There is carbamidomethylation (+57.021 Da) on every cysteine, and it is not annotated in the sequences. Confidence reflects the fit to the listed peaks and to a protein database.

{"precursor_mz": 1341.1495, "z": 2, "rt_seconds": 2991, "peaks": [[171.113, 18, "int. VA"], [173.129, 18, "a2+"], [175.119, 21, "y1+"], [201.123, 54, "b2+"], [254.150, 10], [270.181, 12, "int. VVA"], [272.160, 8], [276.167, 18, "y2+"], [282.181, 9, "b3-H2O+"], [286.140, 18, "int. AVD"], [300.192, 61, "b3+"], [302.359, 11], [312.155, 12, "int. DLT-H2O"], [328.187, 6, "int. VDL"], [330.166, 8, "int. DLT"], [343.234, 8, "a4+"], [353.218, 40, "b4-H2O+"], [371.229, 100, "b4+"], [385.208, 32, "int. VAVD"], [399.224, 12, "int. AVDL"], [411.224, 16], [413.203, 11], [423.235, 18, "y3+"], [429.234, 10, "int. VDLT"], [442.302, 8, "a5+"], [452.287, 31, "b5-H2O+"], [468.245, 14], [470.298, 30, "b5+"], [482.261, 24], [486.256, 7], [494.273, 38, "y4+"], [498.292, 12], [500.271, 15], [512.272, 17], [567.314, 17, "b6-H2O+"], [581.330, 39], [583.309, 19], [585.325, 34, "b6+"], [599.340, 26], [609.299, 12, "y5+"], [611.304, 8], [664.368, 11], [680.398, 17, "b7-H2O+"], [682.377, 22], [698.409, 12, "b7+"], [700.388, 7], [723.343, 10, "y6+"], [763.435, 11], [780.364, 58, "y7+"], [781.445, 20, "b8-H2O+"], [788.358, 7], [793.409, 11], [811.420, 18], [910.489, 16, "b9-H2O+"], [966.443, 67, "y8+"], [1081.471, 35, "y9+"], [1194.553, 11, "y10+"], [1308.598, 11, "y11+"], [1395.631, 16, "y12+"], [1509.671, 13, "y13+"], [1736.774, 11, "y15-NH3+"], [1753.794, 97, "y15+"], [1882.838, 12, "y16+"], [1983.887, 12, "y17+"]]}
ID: TVVAVDLTEPFNSNLDWGNDAFTR
Conf.: very strong, 99%
Mods: none
Precursor error: +2.8 ppm
Observed mass: 2680.284 Da

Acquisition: Organism of origin: Legionella pneumophila. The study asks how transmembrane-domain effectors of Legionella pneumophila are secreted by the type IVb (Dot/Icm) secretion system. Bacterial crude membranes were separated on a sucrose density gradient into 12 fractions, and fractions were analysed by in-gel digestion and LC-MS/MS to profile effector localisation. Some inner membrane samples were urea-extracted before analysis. Peptides were produced with trypsin as the protease. These are HCD spectra acquired on Q Exactive.